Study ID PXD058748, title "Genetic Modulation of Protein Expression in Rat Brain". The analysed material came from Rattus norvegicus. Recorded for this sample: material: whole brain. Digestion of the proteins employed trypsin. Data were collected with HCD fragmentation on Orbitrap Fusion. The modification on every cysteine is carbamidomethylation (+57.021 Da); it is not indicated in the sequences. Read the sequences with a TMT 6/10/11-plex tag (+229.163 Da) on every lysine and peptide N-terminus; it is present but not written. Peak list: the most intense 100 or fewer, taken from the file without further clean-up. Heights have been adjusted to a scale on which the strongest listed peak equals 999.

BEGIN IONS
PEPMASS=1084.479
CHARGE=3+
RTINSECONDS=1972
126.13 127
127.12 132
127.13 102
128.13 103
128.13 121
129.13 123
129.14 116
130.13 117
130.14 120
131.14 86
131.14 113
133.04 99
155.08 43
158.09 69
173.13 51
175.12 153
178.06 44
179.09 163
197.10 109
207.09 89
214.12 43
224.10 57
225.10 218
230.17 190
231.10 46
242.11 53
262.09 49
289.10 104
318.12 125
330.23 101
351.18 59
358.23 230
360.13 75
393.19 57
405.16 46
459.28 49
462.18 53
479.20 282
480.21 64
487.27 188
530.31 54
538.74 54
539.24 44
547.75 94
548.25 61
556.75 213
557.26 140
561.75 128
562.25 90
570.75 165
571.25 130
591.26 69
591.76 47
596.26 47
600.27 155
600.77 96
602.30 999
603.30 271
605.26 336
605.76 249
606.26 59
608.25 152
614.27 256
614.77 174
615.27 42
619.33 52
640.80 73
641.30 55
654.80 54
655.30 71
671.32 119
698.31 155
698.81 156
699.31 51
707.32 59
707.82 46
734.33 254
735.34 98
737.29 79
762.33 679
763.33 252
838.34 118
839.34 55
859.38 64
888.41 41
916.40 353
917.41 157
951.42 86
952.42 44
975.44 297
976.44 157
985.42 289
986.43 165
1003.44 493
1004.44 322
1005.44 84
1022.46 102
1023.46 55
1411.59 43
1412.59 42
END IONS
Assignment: QEDCPGSHSVSLANETCQALTEEGSCR
Confidence: 99%
Modified residues: only the fixed ones | Elemental formula: C125[13C]4H208N39[15N]O52S3 | Calculated monoisotopic mass: 3250.4128 Da | Intensity explained: 87% | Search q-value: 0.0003 | Precursor neutral mass: 3250.415 Da | Order not shown by the fragments: V10-S11, L12-E15, T16-Q18, G24-C26
Peak labels: [(602.30, "b_3"), (762.33, "b_4"), (1003.44, "b_7"), (916.40, "b_6"), (605.26, "b_9-H2O^2"), (1004.44, "b_7+i"), (975.44, "a_7"), (985.42, "b_7-H2O"), (479.20, "y_4"), (603.30, "b_3+i"), (614.27, "b_9^2"), (734.33, "a_4"), (763.33, "b_4+i"), (605.76, "b_9-H2O^2+i"), (358.23, "b_1"), (225.10, "internal SH"), (230.17, "intact tag"), (487.27, "b_2"), (614.77, "b_9^2+i"), (570.75, "b_8^2"), (986.43, "b_7-H2O+i"), (917.41, "b_6+i"), (976.44, "a_7+i"), (698.81, "b_11-H2O^2+i"), (698.31, "b_11-H2O^2"), (175.12, "y_1"), (608.25, "y_5"), (127.12, "reporter ion"), (571.25, "b_8^2+i"), (561.75, "b_8-H2O^2"), (126.13, "reporter ion"), (318.12, "y_2-NH3"), (129.13, "reporter ion"), (128.13, "reporter ion"), (130.14, "reporter ion"), (838.34, "y_7"), (130.13, "reporter ion"), (129.14, "reporter ion"), (131.14, "reporter ion"), (197.10, "internal SH-CO"), (289.10, "internal CQ"), (128.13, "reporter ion"), (127.13, "reporter ion"), (1022.46, "y_9"), (330.23, "a_1"), (133.04, "C(cam) immonium"), (735.34, "a_4+i"), (562.25, "b_8-H2O^2+i"), (207.09, "internal SH-H2O"), (951.42, "y_8"), (131.14, "reporter ion"), (1005.44, "b_7+2i"), (737.29, "y_6"), (360.13, "internal CQA"), (655.30, "b_10-H2O^2+i"), (158.09, "y_1-NH3"), (480.21, "y_4+i"), (859.38, "b_5"), (606.26, "b_9-H2O^2+2i"), (707.32, "b_11^2"), (224.10, "internal PGS-H2O"), (839.34, "y_7+i"), (1023.46, "y_9+i"), (654.80, "b_10-H2O^2"), (242.11, "internal PGS"), (462.18, "y_4-NH3"), (699.31, "b_11-H2O^2+2i"), (459.28, "a_2"), (262.09, "internal TC"), (707.82, "b_11^2+i"), (231.10, "y_4-H2O^2"), (405.16, "y_3-NH3"), (952.42, "y_8+i"), (1411.59, "y_12"), (155.08, "internal PG"), (615.27, "b_9^2+2i"), (1412.59, "y_12+i"), (888.41, "a_6")]